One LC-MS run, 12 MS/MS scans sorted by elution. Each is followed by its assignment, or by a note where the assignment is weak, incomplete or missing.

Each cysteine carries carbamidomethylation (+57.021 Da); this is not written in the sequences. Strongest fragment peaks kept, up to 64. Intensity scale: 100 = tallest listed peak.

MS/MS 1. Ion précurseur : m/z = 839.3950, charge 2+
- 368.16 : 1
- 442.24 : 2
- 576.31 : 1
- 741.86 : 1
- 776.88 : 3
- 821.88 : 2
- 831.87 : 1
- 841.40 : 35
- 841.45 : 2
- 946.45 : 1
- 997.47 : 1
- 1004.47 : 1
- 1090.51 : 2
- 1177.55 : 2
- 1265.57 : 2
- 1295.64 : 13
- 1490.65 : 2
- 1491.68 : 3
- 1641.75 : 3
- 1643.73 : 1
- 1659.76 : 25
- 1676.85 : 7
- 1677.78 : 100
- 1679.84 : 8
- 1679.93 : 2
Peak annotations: p (1677.78); y12 (1265.57); y5 (576.31); y9 (1004.47)
Suggested sequence: QGNLSSSGNQEGSQ[Deamidated]KR
Confidence in the match: tentative

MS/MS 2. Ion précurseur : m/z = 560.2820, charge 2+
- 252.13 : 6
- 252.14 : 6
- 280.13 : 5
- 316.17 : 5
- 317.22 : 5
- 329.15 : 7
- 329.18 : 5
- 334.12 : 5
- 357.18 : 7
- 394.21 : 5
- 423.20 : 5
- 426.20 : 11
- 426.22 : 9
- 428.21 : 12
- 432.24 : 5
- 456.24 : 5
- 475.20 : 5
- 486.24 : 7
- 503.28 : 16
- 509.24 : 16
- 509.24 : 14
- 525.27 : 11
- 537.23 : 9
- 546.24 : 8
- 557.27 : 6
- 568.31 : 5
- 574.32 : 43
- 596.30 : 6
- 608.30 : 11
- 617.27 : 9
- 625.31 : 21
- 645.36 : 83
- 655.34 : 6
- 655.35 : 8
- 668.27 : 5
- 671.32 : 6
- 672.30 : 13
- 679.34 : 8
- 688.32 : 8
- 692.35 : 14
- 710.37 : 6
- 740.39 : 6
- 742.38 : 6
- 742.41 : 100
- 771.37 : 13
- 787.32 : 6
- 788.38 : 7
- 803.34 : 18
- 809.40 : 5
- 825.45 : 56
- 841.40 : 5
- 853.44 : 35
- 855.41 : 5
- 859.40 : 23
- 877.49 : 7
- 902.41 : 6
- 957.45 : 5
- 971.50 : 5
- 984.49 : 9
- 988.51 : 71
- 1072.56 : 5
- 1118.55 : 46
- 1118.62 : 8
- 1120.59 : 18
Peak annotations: y8 (742.41); y7 (645.36); y10 (988.51); y9 (825.45); y6 (574.32); b8 (803.34); y5 (503.28); internal PAAAD (426.20); internal PAAADV (525.27); b6 (617.27); b7 (688.32); b5 (546.24); internal AAAD (329.15); y10-17(2+) (486.24); b9 (902.41); internal T[Dehydrated]PA (252.14); b4 (475.20); y3 (317.22); y10-17 (971.50); y4 (432.24)
Suggested sequence: MYT[Dehydrated]PAAADVAK
Confidence in the match: fairly confident
Elemental formula: C50H78N12O15S | Theoretical neutral mass: 1118.5430 Da | Bond coverage: 9 of 10 | Organism: Chryseobacterium nematophagum | Order not shown by the fragments: A10-K11

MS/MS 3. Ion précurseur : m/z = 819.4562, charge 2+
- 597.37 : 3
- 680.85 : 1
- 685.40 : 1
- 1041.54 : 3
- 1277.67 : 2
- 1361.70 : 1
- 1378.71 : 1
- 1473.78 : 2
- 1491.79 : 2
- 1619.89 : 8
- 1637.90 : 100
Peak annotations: p (1637.90); y5 (597.37); b10 (1041.54); b14 (1491.79); b14-18 (1473.78); b12 (1277.67); b6 (685.40); b13 (1378.71); b13-18(2+) (680.85)
Suggested sequence: LNSITRPGSDHVTLK
Confidence in the match: fairly confident
Elemental formula: C70H120N22O23 | Theoretical neutral mass: 1636.8897 Da | Bond coverage: 5 of 14 | Order not shown by the fragments: L1-R6, P7-D10, H11-V12

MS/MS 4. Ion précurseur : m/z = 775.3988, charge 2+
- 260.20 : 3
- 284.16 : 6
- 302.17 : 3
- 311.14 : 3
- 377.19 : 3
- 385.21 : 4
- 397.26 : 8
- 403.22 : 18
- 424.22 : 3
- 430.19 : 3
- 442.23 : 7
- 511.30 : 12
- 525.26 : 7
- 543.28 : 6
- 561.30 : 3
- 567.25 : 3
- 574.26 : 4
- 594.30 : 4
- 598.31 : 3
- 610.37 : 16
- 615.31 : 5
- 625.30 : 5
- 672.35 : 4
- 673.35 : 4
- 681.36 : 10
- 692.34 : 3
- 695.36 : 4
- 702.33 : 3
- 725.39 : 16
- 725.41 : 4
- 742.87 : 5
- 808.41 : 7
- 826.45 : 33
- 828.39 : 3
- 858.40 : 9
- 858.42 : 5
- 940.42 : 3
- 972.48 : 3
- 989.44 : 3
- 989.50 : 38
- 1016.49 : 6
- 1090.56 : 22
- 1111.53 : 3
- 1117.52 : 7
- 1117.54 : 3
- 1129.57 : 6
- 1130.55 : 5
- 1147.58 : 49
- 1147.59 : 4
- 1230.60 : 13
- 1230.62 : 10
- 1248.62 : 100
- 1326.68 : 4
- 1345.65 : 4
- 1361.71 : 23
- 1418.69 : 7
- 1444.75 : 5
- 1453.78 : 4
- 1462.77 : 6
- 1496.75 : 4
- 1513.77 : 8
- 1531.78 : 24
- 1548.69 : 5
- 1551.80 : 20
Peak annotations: y11 (1248.62); y10 (1147.58); y8 (989.50); y7 (826.45); y12 (1361.71); y9 (1090.56); b4 (403.22); y6 (725.39); y5 (610.37); y4 (511.30); y12(2+) (681.36); y3 (397.26); b5-18 (442.23); b13 (1418.69); b6-18 (543.28); y10-18 (1129.57); b3-18 (284.16); y13 (1462.77); y10-17 (1130.55); y13-18 (1444.75); b4-18 (385.21); y12-18(2+) (672.35); y8-17 (972.48); b3 (302.17); b9 (940.42); y2 (260.20); internal TDVN (430.19)
Suggested sequence: STITGTYTDVNHKL
Confidence in the match: confident
Elemental formula: C67H108N18O24 | Theoretical neutral mass: 1548.7784 Da | Bond coverage: 13 of 13 | Order not shown by the fragments: none

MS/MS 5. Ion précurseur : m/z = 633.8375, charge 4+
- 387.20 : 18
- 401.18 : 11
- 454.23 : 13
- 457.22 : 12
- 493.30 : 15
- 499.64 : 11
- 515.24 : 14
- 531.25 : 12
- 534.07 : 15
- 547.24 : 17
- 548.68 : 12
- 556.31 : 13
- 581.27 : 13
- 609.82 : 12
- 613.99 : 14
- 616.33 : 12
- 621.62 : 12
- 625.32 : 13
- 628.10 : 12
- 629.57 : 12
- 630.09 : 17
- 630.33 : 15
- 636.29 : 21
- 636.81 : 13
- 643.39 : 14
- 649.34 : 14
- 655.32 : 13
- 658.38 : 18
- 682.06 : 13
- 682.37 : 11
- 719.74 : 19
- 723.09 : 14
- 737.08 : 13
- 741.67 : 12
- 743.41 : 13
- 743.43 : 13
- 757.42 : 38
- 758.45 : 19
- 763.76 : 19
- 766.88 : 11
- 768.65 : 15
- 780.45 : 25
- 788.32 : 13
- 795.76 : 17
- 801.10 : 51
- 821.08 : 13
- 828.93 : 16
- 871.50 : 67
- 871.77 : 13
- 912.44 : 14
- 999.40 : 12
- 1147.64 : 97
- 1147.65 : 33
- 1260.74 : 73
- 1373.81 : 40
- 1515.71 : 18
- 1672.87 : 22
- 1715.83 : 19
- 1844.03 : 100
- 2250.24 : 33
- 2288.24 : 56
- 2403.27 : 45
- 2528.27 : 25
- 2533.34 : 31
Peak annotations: y16 (1844.03); y10 (1260.74); y7 (871.50); y21(3+) (801.10); y11 (1373.81); y9 (1147.65); y19(3+) (719.74); y3 (387.20); y5 (643.39); b12(2+) (636.81); p-17(4+) (629.57)
Suggested sequence: MDEGQKPSTGQLIYLIDKKPRN[Deamidated]
Confidence in the match: fairly confident
Elemental formula: C110H182N30O36S | Theoretical neutral mass: 2531.3054 Da | Bond coverage: 9 of 21 | Organism: Chryseobacterium nematophagum | Order not shown by the fragments: D2-E3, G4-K6, P7-Q11, Y14-L15, I16-D17, P20-N22

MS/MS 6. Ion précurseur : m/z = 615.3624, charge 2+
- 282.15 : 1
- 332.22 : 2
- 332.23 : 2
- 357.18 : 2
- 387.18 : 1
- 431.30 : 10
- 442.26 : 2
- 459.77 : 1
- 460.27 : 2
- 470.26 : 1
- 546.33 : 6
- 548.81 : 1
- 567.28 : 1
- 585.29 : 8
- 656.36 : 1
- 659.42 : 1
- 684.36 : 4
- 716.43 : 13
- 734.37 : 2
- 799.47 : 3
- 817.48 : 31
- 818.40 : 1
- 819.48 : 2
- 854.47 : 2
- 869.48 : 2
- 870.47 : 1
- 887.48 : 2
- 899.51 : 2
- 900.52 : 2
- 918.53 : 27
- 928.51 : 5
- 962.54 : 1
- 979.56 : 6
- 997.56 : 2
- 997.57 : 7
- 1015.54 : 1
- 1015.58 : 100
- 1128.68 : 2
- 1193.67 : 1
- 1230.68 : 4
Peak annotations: y10 (1015.58); y8 (817.48); y9 (918.53); y7 (716.43); y4 (431.30); internal PTTGID (585.29); y10-18 (997.57); y5 (546.33); y8-18 (799.47); y3 (332.23); y9-18 (900.52); y11 (1128.68); internal PTTG (357.18); y6 (659.42); internal PTTGI (470.26); y9(2+) (459.77)
Suggested sequence: TLPTTGIDVGKK
Confidence in the match: confident
Elemental formula: C54H96N14O18 | Theoretical neutral mass: 1228.7027 Da | Bond coverage: 9 of 11 | Organism: Chryseobacterium nematophagum | Order not shown by the fragments: G10-K12

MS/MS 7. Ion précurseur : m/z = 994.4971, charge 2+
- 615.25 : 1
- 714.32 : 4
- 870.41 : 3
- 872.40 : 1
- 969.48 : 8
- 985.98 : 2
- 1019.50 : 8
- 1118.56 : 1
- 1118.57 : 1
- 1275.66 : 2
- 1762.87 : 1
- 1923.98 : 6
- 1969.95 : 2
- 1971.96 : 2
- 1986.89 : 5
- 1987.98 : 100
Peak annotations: p (1987.98); y8 (1019.50); b10 (969.48); b7 (714.32); b9 (870.41); p-17(2+) (985.98); b6 (615.25); y9 (1118.57); y16 (1762.87)
Suggested sequence: PQTAGCVGVVPM[Oxidation]QCLQVK
Confidence in the match: fairly confident
Elemental formula: C83H142N24O26S3 | Theoretical neutral mass: 1986.9689 Da | Bond coverage: 5 of 17 | Organism: Chryseobacterium nematophagum | Order not shown by the fragments: P1-Q2, T3-C6, G8-V9, P11-K18

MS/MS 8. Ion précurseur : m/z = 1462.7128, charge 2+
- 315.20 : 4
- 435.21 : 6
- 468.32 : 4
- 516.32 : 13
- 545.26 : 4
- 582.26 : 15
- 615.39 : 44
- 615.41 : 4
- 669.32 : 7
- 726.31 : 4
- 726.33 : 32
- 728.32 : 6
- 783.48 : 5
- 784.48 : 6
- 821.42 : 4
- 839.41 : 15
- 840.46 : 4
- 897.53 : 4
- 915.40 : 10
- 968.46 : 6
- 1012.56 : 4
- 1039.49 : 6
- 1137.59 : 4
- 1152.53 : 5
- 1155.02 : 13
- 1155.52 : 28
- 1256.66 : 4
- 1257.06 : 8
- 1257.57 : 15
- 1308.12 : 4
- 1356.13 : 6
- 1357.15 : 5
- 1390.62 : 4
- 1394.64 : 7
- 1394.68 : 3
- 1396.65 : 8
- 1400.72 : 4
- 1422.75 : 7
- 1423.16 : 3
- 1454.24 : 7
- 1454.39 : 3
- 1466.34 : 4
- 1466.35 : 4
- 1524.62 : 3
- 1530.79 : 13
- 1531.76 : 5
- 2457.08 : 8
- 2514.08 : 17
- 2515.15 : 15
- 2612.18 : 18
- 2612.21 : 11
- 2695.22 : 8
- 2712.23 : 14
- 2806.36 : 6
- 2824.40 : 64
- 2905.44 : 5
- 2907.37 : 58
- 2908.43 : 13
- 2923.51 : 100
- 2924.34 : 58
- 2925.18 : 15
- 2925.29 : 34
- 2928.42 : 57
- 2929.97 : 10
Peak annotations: b6 (615.39); y6 (726.33); y22(2+) (1155.52); y24 (2514.08); y7 (839.41); y4 (582.26); y24(2+) (1257.57); y26 (2712.23); b15 (1530.79); y26-17 (2695.22); y23 (2457.08); y13 (1394.64); y8 (968.46); y3 (435.21); y9 (1039.49); b8 (783.48); b5 (468.32); b9 (897.53); b10 (1012.56)
Suggested sequence: LVVVGFPANN[Deamidated]FGGQEPGSNAEIGSFCQK
Confidence in the match: leaning
Other contenders: LVVVGFPANNFGGQEPGSNAEIGSFCQK with an M+1 precursor (doubtful); LVVVGFPANNFGGQ[Deamidated]EPGSNAEIGSFCQK (doubtful)

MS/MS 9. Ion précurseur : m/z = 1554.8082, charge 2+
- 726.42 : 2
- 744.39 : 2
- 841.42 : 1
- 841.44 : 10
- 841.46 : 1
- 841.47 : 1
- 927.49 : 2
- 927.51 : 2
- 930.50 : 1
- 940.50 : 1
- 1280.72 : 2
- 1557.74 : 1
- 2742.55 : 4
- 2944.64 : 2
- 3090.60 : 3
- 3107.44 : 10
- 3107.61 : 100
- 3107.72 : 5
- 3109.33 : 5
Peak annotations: y7 (841.44); b7 (726.42); y6 (744.39); y11 (1280.72); y8 (940.50); b9 (930.50)
Suggested sequence: AIINSNLGFAPSN[Deamidated]N[Deamidated]GENIILNVPPLTEER
Confidence in the match: doubtful
Other contenders: AIINSNLGFAPSN[Deamidated]NGENIILNVPPLTEER with an M+1 precursor (doubtful); AIINSNLGFAPSNN[Deamidated]GEN[Deamidated]IILNVPPLTEER (doubtful)

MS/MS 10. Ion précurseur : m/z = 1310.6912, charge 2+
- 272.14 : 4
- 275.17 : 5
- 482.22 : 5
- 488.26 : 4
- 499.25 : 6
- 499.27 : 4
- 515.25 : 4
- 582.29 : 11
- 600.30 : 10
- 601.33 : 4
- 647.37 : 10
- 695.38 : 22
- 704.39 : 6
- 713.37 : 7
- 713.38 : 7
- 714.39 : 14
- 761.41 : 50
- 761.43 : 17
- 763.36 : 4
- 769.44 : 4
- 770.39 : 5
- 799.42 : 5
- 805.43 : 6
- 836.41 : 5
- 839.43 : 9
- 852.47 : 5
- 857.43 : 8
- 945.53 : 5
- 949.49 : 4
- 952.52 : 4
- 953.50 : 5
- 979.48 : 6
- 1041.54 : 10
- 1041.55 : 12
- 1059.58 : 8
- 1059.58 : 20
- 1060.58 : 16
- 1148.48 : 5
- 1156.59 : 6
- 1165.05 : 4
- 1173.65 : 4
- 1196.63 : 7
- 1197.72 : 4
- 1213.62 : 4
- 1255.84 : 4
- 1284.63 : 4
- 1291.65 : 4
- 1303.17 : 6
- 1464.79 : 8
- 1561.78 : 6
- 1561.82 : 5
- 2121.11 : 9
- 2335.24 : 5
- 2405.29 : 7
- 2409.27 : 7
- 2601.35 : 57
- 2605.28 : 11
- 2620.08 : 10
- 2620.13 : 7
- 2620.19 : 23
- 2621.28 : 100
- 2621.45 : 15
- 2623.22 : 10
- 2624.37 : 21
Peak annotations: y8 (761.41); b7-18 (695.38); y11 (1059.58); y11 M+1 (1060.58); b7 M+1 (714.39); b11 (1041.55); b6-18 (582.29); y6 (647.37); b6 (600.30); b9-18 (839.43); y21 (2121.11); b9 (857.43); y24 (2405.29); b7 (713.38); b5 (499.25); b12 (1156.59); y15-17 (1561.78); y7 (704.39); y10 (945.53); b8 (770.39); y2 (275.17); b5-17 (482.22); b10-17 (953.50); b13 (1284.63); b10-18 (952.52)
Suggested sequence: VDANVTIGSIADQYINAIGGSTALQK with an M+1 precursor
Confidence in the match: leaning
Other contenders: VDANVTIGSIADQYIN[Deamidated]AIGGSTALQK (doubtful)
Organism: Chryseobacterium nematophagum

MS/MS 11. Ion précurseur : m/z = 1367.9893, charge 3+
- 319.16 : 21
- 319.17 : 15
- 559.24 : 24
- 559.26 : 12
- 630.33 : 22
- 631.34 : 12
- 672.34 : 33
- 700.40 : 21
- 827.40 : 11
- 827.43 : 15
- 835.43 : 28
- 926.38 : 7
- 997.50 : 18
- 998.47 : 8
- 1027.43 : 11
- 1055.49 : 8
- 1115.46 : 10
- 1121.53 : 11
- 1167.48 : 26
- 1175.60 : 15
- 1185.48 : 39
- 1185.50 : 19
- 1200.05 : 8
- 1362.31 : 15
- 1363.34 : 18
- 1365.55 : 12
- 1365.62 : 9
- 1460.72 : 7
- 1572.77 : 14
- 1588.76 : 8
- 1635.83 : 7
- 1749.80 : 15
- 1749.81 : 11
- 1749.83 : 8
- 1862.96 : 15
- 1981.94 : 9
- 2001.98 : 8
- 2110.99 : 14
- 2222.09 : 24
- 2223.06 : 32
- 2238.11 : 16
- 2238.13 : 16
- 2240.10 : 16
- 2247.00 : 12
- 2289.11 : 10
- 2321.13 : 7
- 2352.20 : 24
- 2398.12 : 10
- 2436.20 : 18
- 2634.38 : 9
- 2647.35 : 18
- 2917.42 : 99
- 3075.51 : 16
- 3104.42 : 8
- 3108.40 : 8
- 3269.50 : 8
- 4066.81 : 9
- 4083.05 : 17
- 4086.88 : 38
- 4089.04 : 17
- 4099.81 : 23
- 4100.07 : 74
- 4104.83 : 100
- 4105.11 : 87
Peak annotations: y27 (2917.42); y8 (835.43); b11-18 (1167.48); y3 (319.16); b11 (1185.50); y22 (2436.20); y29 (3075.51); p-17(3+) (1362.31); y14 (1572.77); y6 (631.34); b9 (1027.43); y21 (2289.11); b23-17 (2398.12); b19-18 (1981.94); y18 (2001.98); y30(2+) (1588.76); b29 (3104.42); b8 (926.38)
Suggested sequence: VYTMDMNATSAPSSPLFSVTNSIDPYSNLYGFNVVN[Deamidated]GK
Confidence in the match: leaning

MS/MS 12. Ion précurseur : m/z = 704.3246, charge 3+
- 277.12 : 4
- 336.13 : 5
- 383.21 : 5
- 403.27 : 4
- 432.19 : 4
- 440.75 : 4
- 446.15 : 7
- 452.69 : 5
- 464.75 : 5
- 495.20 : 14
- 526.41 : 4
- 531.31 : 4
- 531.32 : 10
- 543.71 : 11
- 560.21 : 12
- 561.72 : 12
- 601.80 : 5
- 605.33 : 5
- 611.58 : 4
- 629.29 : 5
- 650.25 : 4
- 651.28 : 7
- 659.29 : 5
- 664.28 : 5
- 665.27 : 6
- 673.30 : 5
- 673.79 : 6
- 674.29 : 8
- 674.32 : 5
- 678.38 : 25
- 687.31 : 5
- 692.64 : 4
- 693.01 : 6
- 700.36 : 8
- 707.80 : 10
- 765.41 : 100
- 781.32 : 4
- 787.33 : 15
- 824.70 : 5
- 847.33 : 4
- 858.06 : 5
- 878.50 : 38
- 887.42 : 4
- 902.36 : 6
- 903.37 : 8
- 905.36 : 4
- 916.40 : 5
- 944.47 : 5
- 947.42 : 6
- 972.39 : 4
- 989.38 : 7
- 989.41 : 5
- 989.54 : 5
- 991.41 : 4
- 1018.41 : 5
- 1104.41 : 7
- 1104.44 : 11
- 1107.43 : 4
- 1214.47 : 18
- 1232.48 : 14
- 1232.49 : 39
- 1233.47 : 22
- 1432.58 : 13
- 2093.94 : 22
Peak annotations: y7 (765.41); y8 (878.50); y6 (678.38); b11-18 (1214.47); b7 (787.33); b9(2+) (495.20); b11 (1232.48); b13 (1432.58); b5 (560.21); b10-18(2+) (543.71); y5 (531.32); b13-18(2+) (707.80); b8 M+1 (903.37); b10 (1104.41); b9 (989.38); internal DSDQ (446.15); b8 (902.36); y9-17 (989.54); b12-18(2+) (664.28); y7(2+) (383.21); b14-18(2+) (781.32); internal FE (277.12)
Suggested sequence: DGSYHQVDSDQLSFELAAK with an M+1 precursor
Confidence in the match: leaning
Other contenders: DGSYHQVDSDQ[Deamidated]LSFELAAK (doubtful)
Deamidation and a 13C precursor both add about 1 Da.
Organism: Chryseobacterium nematophagum

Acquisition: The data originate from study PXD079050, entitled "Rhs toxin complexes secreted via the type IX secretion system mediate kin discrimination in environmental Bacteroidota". This one is from Chryseobacterium nematophagum. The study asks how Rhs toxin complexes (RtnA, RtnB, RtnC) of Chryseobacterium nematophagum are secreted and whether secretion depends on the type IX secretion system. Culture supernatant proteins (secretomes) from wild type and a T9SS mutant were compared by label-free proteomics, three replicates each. Conditions of this sample: material: culture supernatant (secreted proteins); time: overnight culture; extract: TCA precipitation. The protein sample was treated with trypsin for digestion. Instrument for these spectra: timsTOF HT.